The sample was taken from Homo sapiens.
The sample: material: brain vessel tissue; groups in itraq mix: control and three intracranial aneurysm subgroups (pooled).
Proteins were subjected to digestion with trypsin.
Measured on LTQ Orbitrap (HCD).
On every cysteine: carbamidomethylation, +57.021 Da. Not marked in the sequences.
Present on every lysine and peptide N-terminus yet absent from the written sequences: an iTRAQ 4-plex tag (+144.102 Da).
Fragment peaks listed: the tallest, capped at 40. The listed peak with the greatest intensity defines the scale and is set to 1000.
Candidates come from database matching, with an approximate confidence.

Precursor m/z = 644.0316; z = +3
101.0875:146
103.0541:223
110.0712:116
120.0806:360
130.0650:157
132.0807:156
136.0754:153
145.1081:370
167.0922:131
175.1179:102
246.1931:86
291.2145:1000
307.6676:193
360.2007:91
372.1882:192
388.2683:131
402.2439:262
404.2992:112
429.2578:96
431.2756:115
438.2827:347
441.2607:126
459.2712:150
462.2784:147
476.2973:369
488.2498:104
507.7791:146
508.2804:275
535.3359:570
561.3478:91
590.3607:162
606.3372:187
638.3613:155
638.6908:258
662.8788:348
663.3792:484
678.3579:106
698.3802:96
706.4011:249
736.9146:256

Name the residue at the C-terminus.
K, lysine.

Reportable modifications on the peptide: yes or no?
None.

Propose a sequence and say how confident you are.
QSVFPFESGKPFK, probability 99%

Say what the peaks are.
y1 at 291.2145, y3 at 535.3359, y9(2+) M+1 at 663.3792, tag ion at 145.1081, y6(2+) at 476.2973, F immonium at 120.0806, y9(2+) at 662.8788, y2 at 438.2827, precursor-NH3(3+) M+1 at 638.6908, b4 at 606.3372, precursor-NH3(3+) at 638.3613, b3 at 459.2712, b3-H2O at 441.2607, a3 at 431.2756, b10(2+) at 698.3802, b2 at 360.2007

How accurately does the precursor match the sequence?
Error in ppm: +0.2 (calculated m/z 644.0315).

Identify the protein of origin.
Galectin-3 (LGALS3, P17931), residues 187 to 199.